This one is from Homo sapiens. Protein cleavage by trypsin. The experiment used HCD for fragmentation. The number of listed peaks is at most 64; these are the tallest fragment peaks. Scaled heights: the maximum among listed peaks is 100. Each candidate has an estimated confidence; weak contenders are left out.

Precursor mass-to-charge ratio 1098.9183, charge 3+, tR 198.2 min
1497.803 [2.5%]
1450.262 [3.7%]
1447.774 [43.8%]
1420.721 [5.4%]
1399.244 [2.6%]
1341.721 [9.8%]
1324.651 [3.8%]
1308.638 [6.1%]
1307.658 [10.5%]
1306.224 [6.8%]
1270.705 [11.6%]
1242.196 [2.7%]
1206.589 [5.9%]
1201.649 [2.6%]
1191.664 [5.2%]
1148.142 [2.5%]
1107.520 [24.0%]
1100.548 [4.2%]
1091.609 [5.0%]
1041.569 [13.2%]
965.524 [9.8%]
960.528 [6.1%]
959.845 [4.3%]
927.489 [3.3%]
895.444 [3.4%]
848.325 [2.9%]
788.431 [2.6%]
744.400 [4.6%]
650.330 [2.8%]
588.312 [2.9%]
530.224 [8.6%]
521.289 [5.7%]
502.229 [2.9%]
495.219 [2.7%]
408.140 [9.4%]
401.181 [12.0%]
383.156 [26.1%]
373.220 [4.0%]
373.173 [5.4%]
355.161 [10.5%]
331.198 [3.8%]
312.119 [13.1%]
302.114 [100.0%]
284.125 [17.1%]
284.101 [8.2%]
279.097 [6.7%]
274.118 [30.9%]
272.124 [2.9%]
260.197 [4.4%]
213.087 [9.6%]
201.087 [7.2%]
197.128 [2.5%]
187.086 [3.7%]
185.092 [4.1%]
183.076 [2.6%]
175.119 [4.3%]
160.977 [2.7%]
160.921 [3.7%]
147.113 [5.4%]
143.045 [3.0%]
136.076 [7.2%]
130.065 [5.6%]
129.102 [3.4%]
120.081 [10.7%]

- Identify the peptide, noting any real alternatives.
  DWVPDAAGTSLYVRPVLIGNEPSLGVSQPTR 90%

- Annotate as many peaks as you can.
  imm Y = 136.076 | y(1) = 175.119 | PS internal = 185.092 | VP internal = 197.128 | PD internal = 213.087 | a(2) = 274.118 | b(2)-H2O = 284.101 | PDA internal = 284.125 | b(2) = 302.114 | PDAA internal = 355.161 | y(3) = 373.220 | b(3) = 401.181 | y(10)²⁺ = 521.289 | y(5) = 588.312 | y(7) = 744.400 | y(9)-NH3 = 927.489 | y(18)²⁺ = 960.528 | y(28)³⁺ = 965.524 | y(10) = 1041.569 | y(20)²⁺ = 1091.609 | y(21)²⁺ = 1148.142 | y(22)²⁺ = 1191.664 | y(23)²⁺ = 1242.196 | y(24)²⁺ = 1270.705 | y(25)²⁺ = 1306.224 | y(13)-NH3 = 1324.651 | y(26)²⁺ = 1341.721 | y(27)²⁺ = 1399.244 | y(28)²⁺ = 1447.774